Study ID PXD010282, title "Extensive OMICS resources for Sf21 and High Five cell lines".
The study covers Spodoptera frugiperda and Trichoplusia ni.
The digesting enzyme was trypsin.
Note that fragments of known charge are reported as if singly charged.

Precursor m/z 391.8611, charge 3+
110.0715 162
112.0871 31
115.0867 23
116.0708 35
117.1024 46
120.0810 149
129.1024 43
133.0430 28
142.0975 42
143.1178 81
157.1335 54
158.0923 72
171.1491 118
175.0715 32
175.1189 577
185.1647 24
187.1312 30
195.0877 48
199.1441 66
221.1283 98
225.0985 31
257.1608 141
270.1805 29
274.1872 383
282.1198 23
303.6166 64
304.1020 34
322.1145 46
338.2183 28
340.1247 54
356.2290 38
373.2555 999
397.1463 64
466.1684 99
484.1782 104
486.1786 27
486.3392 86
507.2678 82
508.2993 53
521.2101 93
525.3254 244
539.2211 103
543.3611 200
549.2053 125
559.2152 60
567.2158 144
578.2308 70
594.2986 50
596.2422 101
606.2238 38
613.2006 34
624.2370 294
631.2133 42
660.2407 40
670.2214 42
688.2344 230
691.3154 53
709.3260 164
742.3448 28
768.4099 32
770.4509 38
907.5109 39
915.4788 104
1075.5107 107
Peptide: DSHGSM[Oxidation]GLVVR
Confidence: 0.99
Mods: oxidation on M6
Molecular formula: C47H80N16O17S
Precursor error: +0.6 ppm
Matched intensity: 65%
Observed mass: 1172.561 Da
Order not shown by the fragments: D1-H3
Peak identities:
110.0715 Imm-H
112.0871 Imm-R-NH3
158.0923 y1-NH3
171.1491 int VV-CO
175.0715 a2
175.1189 y1
187.1312 y3^2
195.0877 int HG
199.1441 int VV
225.0985 int SH
257.1608 y2-NH3
270.1805 int GLV
274.1872 y2
282.1198 int SHG
322.1145 b3-H2O
340.1247 b3
356.2290 y3-NH3
373.2555 y3
397.1463 b4
466.1684 b5-H2O
484.1782 b5
486.3392 y4
543.3611 y5
567.2158 b6-CH4SO
613.2006 b6-H2O
624.2370 b7-CH4SO
631.2133 b6
660.2407 a7
670.2214 b7-H2O
688.2344 b7
770.4509 y8-CH4SO
907.5109 y9-CH4SO